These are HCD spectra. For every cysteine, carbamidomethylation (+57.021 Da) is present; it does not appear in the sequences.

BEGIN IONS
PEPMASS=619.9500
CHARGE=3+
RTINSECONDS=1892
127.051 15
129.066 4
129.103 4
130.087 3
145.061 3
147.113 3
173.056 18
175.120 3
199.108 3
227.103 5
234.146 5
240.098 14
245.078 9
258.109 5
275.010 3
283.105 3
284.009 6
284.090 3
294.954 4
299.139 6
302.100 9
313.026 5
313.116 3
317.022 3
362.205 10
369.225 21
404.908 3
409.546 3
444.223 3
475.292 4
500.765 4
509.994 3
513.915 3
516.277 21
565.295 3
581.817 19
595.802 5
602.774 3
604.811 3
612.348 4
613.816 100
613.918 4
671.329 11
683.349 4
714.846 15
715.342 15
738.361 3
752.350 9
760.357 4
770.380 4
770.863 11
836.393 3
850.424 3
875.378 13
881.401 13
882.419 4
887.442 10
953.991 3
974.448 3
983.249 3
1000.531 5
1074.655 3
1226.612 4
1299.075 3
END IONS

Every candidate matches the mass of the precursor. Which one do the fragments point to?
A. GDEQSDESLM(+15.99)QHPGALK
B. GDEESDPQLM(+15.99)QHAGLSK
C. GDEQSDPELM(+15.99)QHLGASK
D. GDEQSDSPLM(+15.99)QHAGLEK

The answer is C.

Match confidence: 0.99
Peaks accounted for: y11++ at 613.816, y11-CH4SO++ at 581.817, b2 at 173.056, y13++ M+1 at 715.342, y13++ at 714.846, internal EQ-H2O at 240.098, y12++ at 671.329, y8 at 887.442, y4 at 362.205, internal DE at 245.078, b3 at 302.100, internal PE at 227.103, y2 at 234.146, y9 at 1000.531, internal EQ at 258.109, y1-H2O at 129.103, y5 at 475.292, y6 at 612.348, internal GA at 129.066, y9++ at 500.765, y10++ at 565.295, y8++ at 444.223, y11-H2O++ at 604.811, internal PE-CO at 199.108, a2 at 145.061, y1 at 147.113, y1-NH3 at 130.087, b3-H2O at 284.090